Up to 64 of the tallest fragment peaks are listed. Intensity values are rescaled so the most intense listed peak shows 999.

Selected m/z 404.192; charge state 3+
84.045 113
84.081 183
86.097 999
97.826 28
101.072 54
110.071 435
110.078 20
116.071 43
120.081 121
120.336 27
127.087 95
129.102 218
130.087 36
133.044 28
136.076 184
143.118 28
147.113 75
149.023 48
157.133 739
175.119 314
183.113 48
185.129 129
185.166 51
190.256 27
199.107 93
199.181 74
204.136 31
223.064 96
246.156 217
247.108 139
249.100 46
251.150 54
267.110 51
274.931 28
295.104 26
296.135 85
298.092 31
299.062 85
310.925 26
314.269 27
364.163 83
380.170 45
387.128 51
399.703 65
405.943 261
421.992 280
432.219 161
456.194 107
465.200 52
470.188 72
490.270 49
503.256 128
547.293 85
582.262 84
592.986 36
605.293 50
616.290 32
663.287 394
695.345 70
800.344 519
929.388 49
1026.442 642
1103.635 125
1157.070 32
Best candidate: AIPEHC(cam)AGEAR
Match confidence: high, 99%
Monoisotopic mass: 1209.5561 Da
Intensity explained: 60%
Bond coverage: 8 of 10
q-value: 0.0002
Protein match: Di/tripeptide transport ATP-binding protein DppD (dppD, A0A0H2ZGN6)
Observed mass: 1209.554 Da
Order not fixed by the main ion series: A1-I2, G8-E9
Peak assignments:
84.045 113 immonium E-H2O
84.081 183 unknown
86.097 999 immonium L/I
97.826 28 unknown
101.072 54 unknown
110.071 435 immonium H
110.078 20 unknown
116.071 43 unknown
120.081 121 unknown
120.336 27 unknown
127.087 95 unknown
129.102 218 unknown
130.087 36 unknown
133.044 28 immonium C(cam)
136.076 184 unknown
143.118 28 unknown
147.113 75 unknown
149.023 48 unknown
157.133 739 a2
175.119 314 y1
183.113 48 unknown
185.129 129 b2
185.166 51 unknown
190.256 27 unknown
199.107 93 unknown
199.181 74 unknown
204.136 31 unknown
223.064 96 unknown
246.156 217 y2
247.108 139 unknown
249.100 46 internal-EH-H2O
251.150 54 unknown
267.110 51 internal-EH
274.931 28 unknown
295.104 26 unknown
296.135 85 unknown
298.092 31 unknown
299.062 85 unknown
310.925 26 unknown
314.269 27 unknown
364.163 83 internal-PEH
380.170 45 unknown
387.128 51 unknown
399.703 65 unknown
405.943 261 unknown
421.992 280 unknown
432.219 161 y4
456.194 107 y8-H2O++
465.200 52 y8++
470.188 72 unknown
490.270 49 unknown
503.256 128 y5
547.293 85 unknown
582.262 84 unknown
592.986 36 unknown
605.293 50 unknown
616.290 32 unknown
663.287 394 y6
695.345 70 unknown
800.344 519 y7
929.388 49 y8
1026.442 642 y9
1103.635 125 unknown
1157.070 32 unknown

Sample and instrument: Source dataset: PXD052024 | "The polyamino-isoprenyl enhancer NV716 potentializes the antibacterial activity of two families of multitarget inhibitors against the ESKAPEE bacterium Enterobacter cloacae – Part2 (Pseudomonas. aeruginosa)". The sample was taken from Pseudomonas aeruginosa BWHPSA046. Recorded for this sample: strain: PAO1; material: total cell lysate; extract: streptavidin enrichment of desthiobiotin-clicked proteins. Enzyme used for proteolysis: trypsin. The experiment used Q Exactive Plus as its mass spectrometer. Where isotope peaks gave a fragment's charge, it was converted to its singly charged m/z.